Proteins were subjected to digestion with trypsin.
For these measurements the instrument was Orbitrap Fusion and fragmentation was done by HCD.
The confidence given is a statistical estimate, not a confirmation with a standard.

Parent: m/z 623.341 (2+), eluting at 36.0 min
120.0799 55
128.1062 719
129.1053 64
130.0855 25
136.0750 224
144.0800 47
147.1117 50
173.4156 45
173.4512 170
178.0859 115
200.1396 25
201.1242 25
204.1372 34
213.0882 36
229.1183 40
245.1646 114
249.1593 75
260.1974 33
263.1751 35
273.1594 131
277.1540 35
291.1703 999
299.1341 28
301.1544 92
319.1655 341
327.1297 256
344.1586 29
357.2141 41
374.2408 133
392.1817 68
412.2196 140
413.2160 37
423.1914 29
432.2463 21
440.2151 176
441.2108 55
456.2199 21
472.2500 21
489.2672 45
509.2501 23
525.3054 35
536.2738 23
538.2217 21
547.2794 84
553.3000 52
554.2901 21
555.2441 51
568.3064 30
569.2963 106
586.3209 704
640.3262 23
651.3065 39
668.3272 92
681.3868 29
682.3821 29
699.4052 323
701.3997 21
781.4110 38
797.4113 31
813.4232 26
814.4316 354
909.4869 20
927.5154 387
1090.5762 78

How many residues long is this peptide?
It has 10 residues.

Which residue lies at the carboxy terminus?
Lysine, i.e. K.

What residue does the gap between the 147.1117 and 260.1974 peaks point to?
The gap comes to 113.0857. The residue that fits is leucine or isoleucine (L/I), residue mass 113.0841.

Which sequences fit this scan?
1. [Acetyl]-LYLDLPDNIK (85%)

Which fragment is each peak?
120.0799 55 unknown
128.1062 719 a1
129.1053 64 unknown
130.0855 25 y1-NH3
136.0750 224 imm. Y
144.0800 47 unknown
147.1117 50 y1
173.4156 45 unknown
173.4512 170 unknown
178.0859 115 unknown
200.1396 25 unknown
201.1242 25 internal LD-CO
204.1372 34 unknown
213.0882 36 internal PD
229.1183 40 internal LD
245.1646 114 unknown
249.1593 75 internal YL-CO
260.1974 33 y2
263.1751 35 unknown
273.1594 131 unknown
277.1540 35 internal YL
291.1703 999 a2
299.1341 28 unknown
301.1544 92 b2-H2O
319.1655 341 b2
327.1297 256 internal PDN
344.1586 29 unknown
357.2141 41 y3-NH3
374.2408 133 y3
392.1817 68 internal YLD
412.2196 140 unknown
413.2160 37 unknown
423.1914 29 unknown
432.2463 21 b3
440.2151 176 internal LPDN
441.2108 55 unknown
456.2199 21 unknown
472.2500 21 unknown
489.2672 45 y4
509.2501 23 unknown
525.3054 35 unknown
536.2738 23 unknown
538.2217 21 unknown
547.2794 84 b4
553.3000 52 unknown
554.2901 21 unknown
555.2441 51 unknown
568.3064 30 y5-H2O
569.2963 106 y5-NH3
586.3209 704 y5
640.3262 23 unknown
651.3065 39 unknown
668.3272 92 unknown
681.3868 29 y6-H2O
682.3821 29 y6-NH3
699.4052 323 y6
701.3997 21 unknown
781.4110 38 unknown
797.4113 31 y7-NH3
813.4232 26 unknown
814.4316 354 y7
909.4869 20 unknown
927.5154 387 y8
1090.5762 78 y9

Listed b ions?
b2, b3 and b4.